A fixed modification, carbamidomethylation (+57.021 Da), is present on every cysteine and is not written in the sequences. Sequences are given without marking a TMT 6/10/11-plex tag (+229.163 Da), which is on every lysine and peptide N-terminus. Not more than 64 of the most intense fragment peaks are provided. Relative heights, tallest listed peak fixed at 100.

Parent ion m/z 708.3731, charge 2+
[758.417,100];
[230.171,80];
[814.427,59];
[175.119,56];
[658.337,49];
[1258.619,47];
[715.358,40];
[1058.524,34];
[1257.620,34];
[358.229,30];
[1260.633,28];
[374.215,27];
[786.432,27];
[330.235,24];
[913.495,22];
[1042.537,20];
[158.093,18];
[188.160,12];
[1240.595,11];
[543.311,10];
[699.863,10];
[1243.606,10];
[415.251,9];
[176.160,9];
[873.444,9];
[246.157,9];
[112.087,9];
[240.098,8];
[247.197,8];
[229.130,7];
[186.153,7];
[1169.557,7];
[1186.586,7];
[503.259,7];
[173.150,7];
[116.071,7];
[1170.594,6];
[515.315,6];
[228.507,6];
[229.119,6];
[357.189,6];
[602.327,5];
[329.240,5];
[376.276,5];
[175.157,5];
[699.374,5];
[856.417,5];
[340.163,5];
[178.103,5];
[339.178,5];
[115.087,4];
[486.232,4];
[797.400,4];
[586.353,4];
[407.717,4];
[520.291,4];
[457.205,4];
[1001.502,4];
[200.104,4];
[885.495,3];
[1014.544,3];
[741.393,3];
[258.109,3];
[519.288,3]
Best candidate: QGQDGVVEQAR
How sure: 99%
Error: -3.6 ppm | Explained intensity: 74% | Backbone bonds with an ion: 10 of 10 | Organism: Saccharomyces cerevisiae | Measured neutral mass: 1414.732 Da
Annotated peaks: y1 175.12; y2 246.16; y3 374.22; y4 503.26; y5 602.33; y7 758.42; y8 873.44; y9 1001.50; y10 1058.52; b1 358.23; b2 415.25; b3 543.31; b4 658.34; b5 715.36; b6 814.43; b7 913.50; b8 1042.54; b9 1170.59; y1-17 158.09; y2-17 229.13; y3-17 357.19; y4-17 486.23; y7-17 741.39; y8-17 856.42; b6-17 797.40; a1 330.24; a3 515.32; a6 786.43; a7 885.50; a8 1014.54; parent-18^2 699.37; parent-17^2 699.86; int(QA) 200.10; int(VE) 229.12; int(EQ-18) 240.10; int(EQ) 258.11; immonium R-17 112.09; intact tag 230.17

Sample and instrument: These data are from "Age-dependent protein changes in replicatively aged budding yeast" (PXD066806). The origin of the sample is Saccharomyces cerevisiae. Conditions of this sample: strain: BY4743 (diploid); material: isolated nuclei. Enzymatic digestion was performed using trypsin. Acquired on Q Exactive.